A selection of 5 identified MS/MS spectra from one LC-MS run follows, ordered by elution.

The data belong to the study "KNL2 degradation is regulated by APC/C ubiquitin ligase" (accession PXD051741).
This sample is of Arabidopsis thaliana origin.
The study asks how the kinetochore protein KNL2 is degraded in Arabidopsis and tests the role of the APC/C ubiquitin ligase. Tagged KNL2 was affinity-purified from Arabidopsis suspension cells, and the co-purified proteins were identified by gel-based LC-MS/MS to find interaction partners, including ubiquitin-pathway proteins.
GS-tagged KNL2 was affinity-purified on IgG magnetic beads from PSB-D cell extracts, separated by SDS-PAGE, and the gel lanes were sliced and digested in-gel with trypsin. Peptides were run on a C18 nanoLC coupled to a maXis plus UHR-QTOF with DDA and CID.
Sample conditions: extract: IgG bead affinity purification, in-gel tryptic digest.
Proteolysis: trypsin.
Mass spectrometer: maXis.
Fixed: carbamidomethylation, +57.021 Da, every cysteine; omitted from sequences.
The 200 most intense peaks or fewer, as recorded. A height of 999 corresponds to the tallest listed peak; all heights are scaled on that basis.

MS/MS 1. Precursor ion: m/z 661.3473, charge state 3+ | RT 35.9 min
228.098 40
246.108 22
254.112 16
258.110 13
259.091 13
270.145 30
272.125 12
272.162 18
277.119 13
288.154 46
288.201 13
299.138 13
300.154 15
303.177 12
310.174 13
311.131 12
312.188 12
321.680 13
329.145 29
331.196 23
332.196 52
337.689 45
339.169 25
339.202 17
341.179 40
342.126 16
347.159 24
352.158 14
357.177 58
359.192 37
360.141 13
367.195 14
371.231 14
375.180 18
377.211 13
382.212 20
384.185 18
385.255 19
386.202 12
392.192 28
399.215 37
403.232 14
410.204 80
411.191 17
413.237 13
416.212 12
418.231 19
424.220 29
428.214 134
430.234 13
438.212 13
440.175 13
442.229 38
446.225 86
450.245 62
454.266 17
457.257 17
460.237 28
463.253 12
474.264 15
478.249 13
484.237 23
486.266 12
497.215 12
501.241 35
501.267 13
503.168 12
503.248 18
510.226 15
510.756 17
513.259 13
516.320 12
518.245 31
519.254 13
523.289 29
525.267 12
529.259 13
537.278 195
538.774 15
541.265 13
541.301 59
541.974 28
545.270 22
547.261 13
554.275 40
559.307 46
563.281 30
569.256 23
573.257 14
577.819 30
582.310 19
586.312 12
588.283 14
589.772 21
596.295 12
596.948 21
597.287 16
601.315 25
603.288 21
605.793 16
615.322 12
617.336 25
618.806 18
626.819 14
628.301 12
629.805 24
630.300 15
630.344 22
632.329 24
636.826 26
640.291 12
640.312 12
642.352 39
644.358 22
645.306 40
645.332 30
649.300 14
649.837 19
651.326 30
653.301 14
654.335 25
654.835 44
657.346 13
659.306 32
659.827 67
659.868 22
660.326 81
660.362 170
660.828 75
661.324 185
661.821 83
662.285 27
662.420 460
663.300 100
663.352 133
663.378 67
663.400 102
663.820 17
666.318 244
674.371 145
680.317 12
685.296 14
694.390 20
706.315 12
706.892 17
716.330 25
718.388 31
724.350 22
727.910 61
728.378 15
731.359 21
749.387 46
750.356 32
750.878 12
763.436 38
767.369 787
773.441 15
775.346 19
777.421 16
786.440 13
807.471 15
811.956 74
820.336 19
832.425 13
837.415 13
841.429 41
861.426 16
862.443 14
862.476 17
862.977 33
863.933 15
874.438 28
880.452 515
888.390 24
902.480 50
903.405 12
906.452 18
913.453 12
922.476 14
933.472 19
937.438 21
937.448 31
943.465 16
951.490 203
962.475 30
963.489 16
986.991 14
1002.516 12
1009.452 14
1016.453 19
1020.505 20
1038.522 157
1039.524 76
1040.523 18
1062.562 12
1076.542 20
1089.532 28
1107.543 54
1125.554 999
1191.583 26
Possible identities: {"EETPAPVKEVEVPVTTEK": 0.90}
Modifications: none
Precursor error: -2.8 ppm
Identified fragments: 478.25 [y_4], 674.37 [y_6], 337.69 [y_6²⁺], 773.44 [y_7], 902.48 [y_8], 727.91 [y_13²⁺], 763.44 [y_14²⁺], 811.96 [y_15²⁺], 862.48 [y_16²⁺], 259.09 [b_2], 360.14 [b_3], 724.35 [b_7], 654.84 [b_12²⁺], 359.19 [y_3-H2O], 460.24 [y_4-H2O], 559.31 [y_5-H2O], 657.35 [y_6-NH3], 342.13 [b_3-H2O], 510.23 [b_5-H2O], 1062.56 [b_10-H2O], 1191.58 [b_11-H2O], 596.30 [b_11-H2O²⁺], 862.98 [y_16²⁺ isotope]

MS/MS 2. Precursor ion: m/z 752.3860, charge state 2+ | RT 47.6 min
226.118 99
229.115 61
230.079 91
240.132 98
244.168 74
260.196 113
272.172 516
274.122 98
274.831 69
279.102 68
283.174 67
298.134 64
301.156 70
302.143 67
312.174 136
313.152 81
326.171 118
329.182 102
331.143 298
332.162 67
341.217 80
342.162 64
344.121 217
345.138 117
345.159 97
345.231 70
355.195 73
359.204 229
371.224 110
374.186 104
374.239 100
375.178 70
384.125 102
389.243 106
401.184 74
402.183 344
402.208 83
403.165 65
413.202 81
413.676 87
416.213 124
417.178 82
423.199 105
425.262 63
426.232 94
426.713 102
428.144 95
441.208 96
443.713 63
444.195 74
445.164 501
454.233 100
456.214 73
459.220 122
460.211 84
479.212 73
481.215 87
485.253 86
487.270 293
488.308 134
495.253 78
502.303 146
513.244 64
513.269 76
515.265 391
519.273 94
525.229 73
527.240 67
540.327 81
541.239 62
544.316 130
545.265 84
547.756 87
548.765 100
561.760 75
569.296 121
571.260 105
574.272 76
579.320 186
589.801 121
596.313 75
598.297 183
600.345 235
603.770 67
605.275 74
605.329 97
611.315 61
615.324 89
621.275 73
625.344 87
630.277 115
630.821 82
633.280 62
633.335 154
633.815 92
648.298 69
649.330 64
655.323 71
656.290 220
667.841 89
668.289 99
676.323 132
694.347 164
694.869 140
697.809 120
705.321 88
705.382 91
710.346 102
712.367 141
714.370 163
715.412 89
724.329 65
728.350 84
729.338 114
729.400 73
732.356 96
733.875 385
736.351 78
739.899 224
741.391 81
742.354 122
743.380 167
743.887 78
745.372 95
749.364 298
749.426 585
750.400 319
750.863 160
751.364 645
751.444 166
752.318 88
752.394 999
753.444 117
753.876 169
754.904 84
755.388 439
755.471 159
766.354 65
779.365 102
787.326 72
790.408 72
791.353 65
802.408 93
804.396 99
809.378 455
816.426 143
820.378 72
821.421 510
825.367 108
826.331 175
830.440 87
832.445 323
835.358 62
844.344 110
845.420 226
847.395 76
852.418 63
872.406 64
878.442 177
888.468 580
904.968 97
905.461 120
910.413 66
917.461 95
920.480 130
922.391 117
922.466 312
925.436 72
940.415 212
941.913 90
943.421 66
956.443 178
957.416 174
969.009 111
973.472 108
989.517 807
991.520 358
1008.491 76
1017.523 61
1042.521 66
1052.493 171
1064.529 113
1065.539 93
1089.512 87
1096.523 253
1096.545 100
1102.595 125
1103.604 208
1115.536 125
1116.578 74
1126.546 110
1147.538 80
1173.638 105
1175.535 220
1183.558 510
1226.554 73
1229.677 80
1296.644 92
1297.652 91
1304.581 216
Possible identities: {"LGCALTGDDIVEIK": 0.90}
Modifications: only the fixed ones
Precursor error: -5.0 ppm
Identified fragments: 260.20 [y_2], 389.24 [y_3], 488.31 [y_4], 888.47 [y_8], 989.52 [y_9], 495.25 [y_9²⁺], 1102.60 [y_10], 1173.64 [y_11], 331.14 [b_3], 402.18 [b_4], 515.27 [b_5], 1115.54 [b_11], 371.22 [y_3-H2O], 598.30 [b_6-H2O], 655.32 [b_7-H2O], 1226.55 [b_12-H2O], 374.19 [a_4], 487.27 [a_5], 743.38 [parent-H2O²⁺], 752.39 [parent²⁺], 743.89 [parent-H2O²⁺ isotope]

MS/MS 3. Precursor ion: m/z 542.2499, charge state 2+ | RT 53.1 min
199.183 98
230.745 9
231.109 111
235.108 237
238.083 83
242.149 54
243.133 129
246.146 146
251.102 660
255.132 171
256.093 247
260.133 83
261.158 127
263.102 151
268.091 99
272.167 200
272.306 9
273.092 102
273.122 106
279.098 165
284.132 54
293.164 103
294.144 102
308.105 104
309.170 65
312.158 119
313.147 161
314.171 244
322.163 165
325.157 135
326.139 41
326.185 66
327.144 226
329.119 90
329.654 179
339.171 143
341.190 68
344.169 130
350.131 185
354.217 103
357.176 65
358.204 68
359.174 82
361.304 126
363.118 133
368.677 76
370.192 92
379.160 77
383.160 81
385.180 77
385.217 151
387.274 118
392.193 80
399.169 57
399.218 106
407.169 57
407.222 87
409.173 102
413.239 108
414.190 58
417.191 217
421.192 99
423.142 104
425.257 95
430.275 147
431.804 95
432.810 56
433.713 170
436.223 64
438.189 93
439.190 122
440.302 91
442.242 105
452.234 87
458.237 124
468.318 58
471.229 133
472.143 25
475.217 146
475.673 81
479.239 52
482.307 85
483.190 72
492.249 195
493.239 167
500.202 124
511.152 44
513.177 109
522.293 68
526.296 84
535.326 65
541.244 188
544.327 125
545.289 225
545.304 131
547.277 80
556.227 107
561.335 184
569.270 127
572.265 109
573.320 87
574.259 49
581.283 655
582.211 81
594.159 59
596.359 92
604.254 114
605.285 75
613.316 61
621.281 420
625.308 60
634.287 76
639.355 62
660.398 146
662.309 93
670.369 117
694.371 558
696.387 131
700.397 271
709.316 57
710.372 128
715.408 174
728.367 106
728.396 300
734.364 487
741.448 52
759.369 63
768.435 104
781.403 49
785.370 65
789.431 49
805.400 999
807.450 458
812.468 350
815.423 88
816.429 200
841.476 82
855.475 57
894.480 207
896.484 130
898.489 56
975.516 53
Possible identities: {"DYALEMWR": 0.90}
Modifications: none
Precursor error: -0.2 ppm
Identified fragments: 621.28 [y_4], 734.36 [y_5], 805.40 [y_6], 279.10 [b_2], 350.13 [b_3], 344.17 [y_2-NH3], 604.25 [y_4-NH3], 359.17 [y_5-NH3²⁺], 251.10 [a_2], 314.17 [int. ALE]

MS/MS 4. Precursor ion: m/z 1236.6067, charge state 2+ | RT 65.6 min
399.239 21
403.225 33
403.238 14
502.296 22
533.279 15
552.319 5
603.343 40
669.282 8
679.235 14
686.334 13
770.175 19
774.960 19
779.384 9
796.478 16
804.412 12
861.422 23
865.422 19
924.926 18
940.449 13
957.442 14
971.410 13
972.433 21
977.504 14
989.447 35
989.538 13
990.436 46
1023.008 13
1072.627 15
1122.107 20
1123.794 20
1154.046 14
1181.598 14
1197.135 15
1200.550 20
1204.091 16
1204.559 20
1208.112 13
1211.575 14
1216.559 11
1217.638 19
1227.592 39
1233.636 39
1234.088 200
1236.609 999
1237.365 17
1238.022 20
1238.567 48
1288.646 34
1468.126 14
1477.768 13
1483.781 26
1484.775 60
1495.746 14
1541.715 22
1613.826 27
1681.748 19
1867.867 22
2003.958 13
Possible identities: {"VLWMDNTEPVQDINDVTVIDR": 0.90}
Modifications: none
Precursor error: -0.6 ppm
Identified fragments: 403.23 [y_3], 502.30 [y_4], 603.34 [y_5], 1483.78 [y_13], 399.24 [b_3], 989.45 [b_8], 1541.72 [b_13], 971.41 [b_8-H2O], 1227.59 [parent-H2O²⁺], 1236.61 [parent²⁺]

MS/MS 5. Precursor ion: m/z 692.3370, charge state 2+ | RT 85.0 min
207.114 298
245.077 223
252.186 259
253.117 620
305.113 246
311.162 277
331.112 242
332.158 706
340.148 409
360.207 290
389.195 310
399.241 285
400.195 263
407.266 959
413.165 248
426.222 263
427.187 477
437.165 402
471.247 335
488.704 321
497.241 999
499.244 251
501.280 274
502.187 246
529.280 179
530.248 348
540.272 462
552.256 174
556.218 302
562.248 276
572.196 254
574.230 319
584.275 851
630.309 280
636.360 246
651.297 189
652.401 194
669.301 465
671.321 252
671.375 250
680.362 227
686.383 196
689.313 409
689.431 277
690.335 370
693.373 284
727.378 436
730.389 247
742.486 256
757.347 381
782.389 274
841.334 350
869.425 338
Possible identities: {"ELDESLLSPFSF": 0.90}
Modifications: none
Precursor error: -0.8 ppm
Identified fragments: 253.12 [y_2], 400.20 [y_3], 497.24 [y_4], 584.28 [y_5], 574.23 [b_5], 340.15 [b_3-H2O], 556.22 [b_5-H2O], 669.30 [b_6-H2O], 782.39 [b_7-H2O], 869.43 [b_8-H2O]